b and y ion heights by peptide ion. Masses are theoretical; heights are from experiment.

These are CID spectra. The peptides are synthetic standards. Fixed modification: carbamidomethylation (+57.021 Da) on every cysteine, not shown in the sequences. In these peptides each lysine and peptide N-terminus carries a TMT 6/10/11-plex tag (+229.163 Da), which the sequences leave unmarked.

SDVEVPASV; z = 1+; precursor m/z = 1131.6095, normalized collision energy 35
	432.2292|130 (b2)
	531.2976|80 (b3)
	660.3402|729 (b4)
	759.4086|999 (b5)
	856.4614|30 (b6)
	927.4985|90 (b7)
	1014.5305|120 (b8)

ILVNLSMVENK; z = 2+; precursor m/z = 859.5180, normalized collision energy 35
	343.2543|576 (b1)
	376.2757|247 (y1)
	456.3383|787 (b2)
	490.3187|505 (y2)
	555.4067|670 (b3)
	619.3613|505 (y3)
	669.4497|646 (b4)
	688.3945|12 (y10^2)
	718.4297|435 (y4)
	782.5338|670 (b5)
	849.4702|235 (y5)
	869.5658|282 (b6)
	936.5022|987 (y6)
	1000.6063|212 (b7)
	1049.5863|435 (y7)
	1099.6747|353 (b8)
	1163.6292|999 (y8)
	1228.7173|341 (b9)
	1262.6976|505 (y9)
	1342.7601|188 (b10)
	1375.7816|635 (y10)

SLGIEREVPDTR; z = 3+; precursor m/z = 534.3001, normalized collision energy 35
	276.1666|771 (y2)
	507.7927|18 (b7^2)
	557.7962|35 (y9^2)
	663.3668|999 (b10^2)

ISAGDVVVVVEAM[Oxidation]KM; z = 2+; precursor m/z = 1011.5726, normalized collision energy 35
	343.2543|100 (b1)
	430.2863|100 (b2)
	501.3234|90 (b3)
	507.3162|90 (y2)
	558.3448|70 (b4)
	576.3219|40 (y8^2)
	654.3516|50 (y3)
	673.3718|999 (b5)
	675.3903|20 (y10^2)
	725.3887|130 (y4)
	732.9038|20 (y11^2)
	761.4146|20 (y12^2)
	772.4402|460 (b6)
	840.4491|20 (y14^2)
	854.4313|160 (y5)
	871.5087|569 (b7)
	937.0471|250 (b14^2)
	953.4998|220 (y6)
	970.5771|879 (b8)
	1052.5681|200 (y7)
	1069.6455|380 (b9)
	1151.6366|240 (y8)
	1168.7139|240 (b10)
	1250.7050|170 (y9)
	1297.7565|200 (b11)
	1349.7734|310 (y10)
	1368.7936|90 (b12)
	1464.8003|30 (y11)
	1515.8290|30 (b13)
	1521.8218|70 (y12)
	1592.8589|40 (y13)
	1679.8910|110 (y14)

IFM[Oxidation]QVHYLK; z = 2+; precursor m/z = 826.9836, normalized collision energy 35
	343.2543|250 (b1)
	376.2757|539 (y1)
	395.2447|10 (y4^2)
	489.3598|509 (y2)
	490.3227|310 (b2)
	501.2756|50 (b6^2)
	508.8082|10 (y6^2)
	582.3259|40 (y7^2)
	637.3581|110 (b3)
	639.3493|30 (b8^2)
	652.4232|669 (y3)
	655.8600|120 (y8^2)
	765.4167|270 (b4)
	789.4821|999 (y4)
	864.4851|360 (b5)
	888.5505|250 (y5)
	1001.5440|300 (b6)
	1016.6090|230 (y6)
	1163.6444|90 (y7)
	1164.6073|220 (b7)
	1277.6914|300 (b8)
	1310.7129|220 (y8)